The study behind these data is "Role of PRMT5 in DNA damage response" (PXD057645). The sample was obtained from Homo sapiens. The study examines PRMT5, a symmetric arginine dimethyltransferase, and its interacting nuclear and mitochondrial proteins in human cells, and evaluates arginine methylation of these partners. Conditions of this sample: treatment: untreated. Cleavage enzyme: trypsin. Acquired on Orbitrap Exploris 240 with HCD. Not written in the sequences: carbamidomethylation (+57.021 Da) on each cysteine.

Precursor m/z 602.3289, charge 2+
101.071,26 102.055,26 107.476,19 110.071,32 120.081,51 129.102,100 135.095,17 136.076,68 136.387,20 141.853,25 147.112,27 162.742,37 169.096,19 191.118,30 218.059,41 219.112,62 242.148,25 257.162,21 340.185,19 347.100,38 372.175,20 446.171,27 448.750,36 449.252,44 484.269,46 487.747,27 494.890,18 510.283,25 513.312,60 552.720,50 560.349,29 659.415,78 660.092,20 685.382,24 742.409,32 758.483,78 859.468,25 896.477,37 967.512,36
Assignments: 560.349 = y5, 659.415 = y6, 758.483 = y7, 218.059 = b2, 347.100 = b3, 446.171 = b4, 102.055 = immonium E
Leading candidate: GCEVVVSGKLR (99%)
Modifications: only the fixed ones
Calculated monoisotopic mass: 1202.6441 Da
Intensity explained: 22%
Bond coverage: 5 of 10
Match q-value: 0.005
Species: Homo sapiens
Precursor neutral mass: 1202.643 Da